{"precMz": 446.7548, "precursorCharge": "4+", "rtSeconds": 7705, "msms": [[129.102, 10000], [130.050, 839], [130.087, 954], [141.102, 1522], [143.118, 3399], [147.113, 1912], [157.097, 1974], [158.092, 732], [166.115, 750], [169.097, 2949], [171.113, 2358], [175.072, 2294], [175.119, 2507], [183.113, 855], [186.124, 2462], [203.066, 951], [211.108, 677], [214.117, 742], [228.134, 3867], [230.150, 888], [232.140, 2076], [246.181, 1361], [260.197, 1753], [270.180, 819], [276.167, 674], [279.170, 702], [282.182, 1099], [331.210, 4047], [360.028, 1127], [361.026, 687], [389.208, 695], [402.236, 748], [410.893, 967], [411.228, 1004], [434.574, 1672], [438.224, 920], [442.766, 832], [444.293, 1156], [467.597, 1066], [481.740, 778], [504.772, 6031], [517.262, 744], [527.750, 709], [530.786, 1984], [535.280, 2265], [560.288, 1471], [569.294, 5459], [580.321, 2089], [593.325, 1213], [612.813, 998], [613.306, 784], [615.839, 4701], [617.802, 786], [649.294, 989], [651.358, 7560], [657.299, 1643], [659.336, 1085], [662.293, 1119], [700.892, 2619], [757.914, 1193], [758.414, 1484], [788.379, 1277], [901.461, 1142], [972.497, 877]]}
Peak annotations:
- 175.12: y(1)
- 166.12: y(2)^2
- 438.22: y(8)^2
- 530.79: y(9)^2
- 580.32: y(10)^2
- 615.84: y(11)^2
- 410.89: y(11)^3
- 651.36: y(12)^2
- 434.57: y(12)^3
- 700.89: y(13)^2
- 467.60: y(13)^3
- 757.91: y(14)^2
- 157.10: b(2)
- 270.18: b(3)
- 158.09: y(1)-NH3
- 129.10: a(2)
- 411.23: y(11)^3 M+1
- 758.41: y(14)^2 M+1
Match: GVLNVAAVK[Carbamidomethyl]APGFGDRR, probability 55%; GVLNVAAVKAPGFGD[Carbamidomethyl]RR, probability 15%
Neutral mass: 1782.990 Da

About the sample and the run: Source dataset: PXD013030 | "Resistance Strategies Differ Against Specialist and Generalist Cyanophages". Conditions of this sample: organism: Synechococcus; treatment: cyanophage infection. The peptides come from proteins digested with trypsin. Fragmentation was carried out by HCD, with Q Exactive as the instrument.